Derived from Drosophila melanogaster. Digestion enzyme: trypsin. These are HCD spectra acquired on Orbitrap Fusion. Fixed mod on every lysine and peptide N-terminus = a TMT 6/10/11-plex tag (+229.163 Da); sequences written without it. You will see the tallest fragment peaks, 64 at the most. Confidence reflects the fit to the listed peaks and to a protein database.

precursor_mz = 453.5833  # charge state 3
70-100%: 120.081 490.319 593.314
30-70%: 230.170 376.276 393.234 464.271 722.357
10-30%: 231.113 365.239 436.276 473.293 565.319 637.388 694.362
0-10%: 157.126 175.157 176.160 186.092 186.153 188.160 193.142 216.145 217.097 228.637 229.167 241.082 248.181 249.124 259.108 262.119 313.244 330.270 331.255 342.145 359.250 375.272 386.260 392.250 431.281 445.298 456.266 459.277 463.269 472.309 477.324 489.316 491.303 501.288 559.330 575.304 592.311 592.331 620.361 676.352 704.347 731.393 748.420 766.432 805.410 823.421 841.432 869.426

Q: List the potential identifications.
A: YAEEFNK, probability 0.99

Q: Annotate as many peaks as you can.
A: imm(F) (120.081), b3 (593.314), y2 (490.319), whole tag (230.170), b2 (464.271), y1 (376.276), b4 (722.357), b1 (393.234), a4 (694.362), a3 (565.319), y2-NH3 (473.293), a2 (436.276), a1 (365.239), y3 (637.388), b4-H2O (704.347), y3-NH3 (620.361), a5 (841.432), y2-H2O (472.309), b5 (869.426), b3-H2O (575.304), FN internal (262.119), y1-NH3 (359.250), y4 (766.432), y4-H2O (748.420)